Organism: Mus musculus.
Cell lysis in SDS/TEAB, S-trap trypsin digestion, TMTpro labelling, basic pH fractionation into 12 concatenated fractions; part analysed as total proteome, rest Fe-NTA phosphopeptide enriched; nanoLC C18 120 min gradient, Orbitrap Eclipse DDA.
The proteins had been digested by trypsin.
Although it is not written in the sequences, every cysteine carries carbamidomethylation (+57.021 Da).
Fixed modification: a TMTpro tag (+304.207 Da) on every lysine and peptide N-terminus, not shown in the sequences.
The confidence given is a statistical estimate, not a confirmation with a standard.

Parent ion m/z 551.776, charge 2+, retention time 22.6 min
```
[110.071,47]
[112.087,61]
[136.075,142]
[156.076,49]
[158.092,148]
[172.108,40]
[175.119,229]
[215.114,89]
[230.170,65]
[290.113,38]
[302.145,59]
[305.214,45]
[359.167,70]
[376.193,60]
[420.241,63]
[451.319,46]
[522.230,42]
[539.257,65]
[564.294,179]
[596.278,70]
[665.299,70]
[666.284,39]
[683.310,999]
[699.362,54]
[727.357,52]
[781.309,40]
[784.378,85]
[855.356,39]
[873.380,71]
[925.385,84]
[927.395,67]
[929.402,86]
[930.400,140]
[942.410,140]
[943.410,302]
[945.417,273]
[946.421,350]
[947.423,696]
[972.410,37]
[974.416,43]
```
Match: DGSYGSGR
Posterior probability: 0.99
Calculated mass: 1101.5375 Da
Cleavages seen: 5 of 7
Protein match: Serine/arginine-rich splicing factor 4 (Srsf4, Q8VE97)
Taxon: Mus musculus
Order not shown by the fragments: G2-S3, S6-G7
Ions assigned: 683.310 (y7) | 175.119 (y1) | 564.294 (b3) | 158.092 (y1-NH3) | 136.075 (imm Y) | 215.114 (y2-NH3) | 784.378 (b5) | 359.167 (y4-NH3) | 665.299 (y7-H2O) | 539.257 (y5) | 420.241 (b1) | 112.087 (imm R-NH3) | 376.193 (y4) | 302.145 (y3-NH3) | 699.362 (a4) | 727.357 (b4) | 305.214 (intact tag) | 522.230 (y5-NH3) | 666.284 (y7-NH3)